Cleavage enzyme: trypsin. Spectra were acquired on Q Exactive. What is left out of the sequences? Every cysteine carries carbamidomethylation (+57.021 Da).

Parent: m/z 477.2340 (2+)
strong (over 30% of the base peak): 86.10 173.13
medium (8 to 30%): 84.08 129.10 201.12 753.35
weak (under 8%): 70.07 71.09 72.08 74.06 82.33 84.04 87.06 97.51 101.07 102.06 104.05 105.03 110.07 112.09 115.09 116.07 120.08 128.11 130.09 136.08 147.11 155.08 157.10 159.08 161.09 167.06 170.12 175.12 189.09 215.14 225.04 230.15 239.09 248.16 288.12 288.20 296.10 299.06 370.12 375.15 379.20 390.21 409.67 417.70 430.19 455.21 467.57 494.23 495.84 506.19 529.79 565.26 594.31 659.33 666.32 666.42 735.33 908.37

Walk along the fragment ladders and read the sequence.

Precursor m/z 477.2340 at 2+ works out to 952.453 Da neutral mass.

The y series is read from the C-terminus and starts from water plus a proton (19.018):
y1 147.11: +128.09 = K
y2 248.16: +101.05 = T
y3 379.20: +131.04 = M
y4 494.23: +115.03 = D
y5 565.26: +71.03 = A
y6 666.32: +101.06 = T
y7 753.35: +87.03 = S
Gap between the last y ion and the whole peptide (MH+): 200.11 = maybe L/I + S, or T + V; order not shown

Together the steps give <200.11>STADMTK, with each open stretch written as its mass.

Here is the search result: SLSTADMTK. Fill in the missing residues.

SL accounts for the 200.11 gap (calc. 200.116).
Whole peptide: calculated 952.454 Da, measured 952.453.

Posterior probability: 0.99
Peak annotations:
m/z 74.06: imm(T)
m/z 84.08: imm(K-NH3)
m/z 86.10: imm(L/I)
m/z 104.05: imm(M)
m/z 129.10: y1-H2O
m/z 130.09: y1-NH3
m/z 147.11: y1
m/z 161.09: internal-ST-CO
m/z 173.13: a2
m/z 189.09: internal-ST
m/z 201.12: b2
m/z 230.15: y2-H2O
m/z 248.16: y2
m/z 288.12: internal-TAD
m/z 379.20: y3
m/z 494.23: y4
m/z 565.26: y5
m/z 666.32: y6
m/z 735.33: y7-H2O
m/z 753.35: y7